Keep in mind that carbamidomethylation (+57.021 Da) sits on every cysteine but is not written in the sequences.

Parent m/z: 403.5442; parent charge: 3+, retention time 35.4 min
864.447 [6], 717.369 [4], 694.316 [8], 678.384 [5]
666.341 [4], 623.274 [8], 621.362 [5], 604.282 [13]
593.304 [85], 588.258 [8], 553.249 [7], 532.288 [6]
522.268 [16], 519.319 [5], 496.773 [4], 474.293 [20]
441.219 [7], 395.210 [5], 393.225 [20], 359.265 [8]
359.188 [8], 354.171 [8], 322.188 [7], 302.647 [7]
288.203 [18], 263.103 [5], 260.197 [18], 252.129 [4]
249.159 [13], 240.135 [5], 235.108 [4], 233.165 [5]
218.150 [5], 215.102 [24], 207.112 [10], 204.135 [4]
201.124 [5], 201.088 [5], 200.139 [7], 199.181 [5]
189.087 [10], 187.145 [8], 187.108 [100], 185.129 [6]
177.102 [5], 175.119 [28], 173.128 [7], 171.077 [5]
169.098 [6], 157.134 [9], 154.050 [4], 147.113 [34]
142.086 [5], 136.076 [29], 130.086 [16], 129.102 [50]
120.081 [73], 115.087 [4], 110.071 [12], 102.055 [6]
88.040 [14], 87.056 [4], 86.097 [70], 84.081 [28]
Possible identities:
* SEKGEGFDVLK, 0.99
Precursor error: +1.9 ppm | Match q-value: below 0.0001 | Stretches of unproven order: S1-E2, G4-E5
Annotation:
immonium F: 120.08
immonium L/I: 86.10
y1-H2O: 129.10
y1: 147.11
immonium K-NH3: 84.08
y4: 474.29
y2: 260.20
y1-NH3: 130.09
immonium D: 88.04
a2: 189.09
b6: 588.26
y3: 359.27
immonium E: 102.06
y8: 864.45
y6: 678.38
y7-H2O^2: 395.21
y5: 621.36
y9^2: 496.77

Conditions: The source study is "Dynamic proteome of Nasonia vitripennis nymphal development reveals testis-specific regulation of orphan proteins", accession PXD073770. The sample was prepared from Nasonia vitripennis. The digestion used trypsin. Which instrument? Q Exactive HF.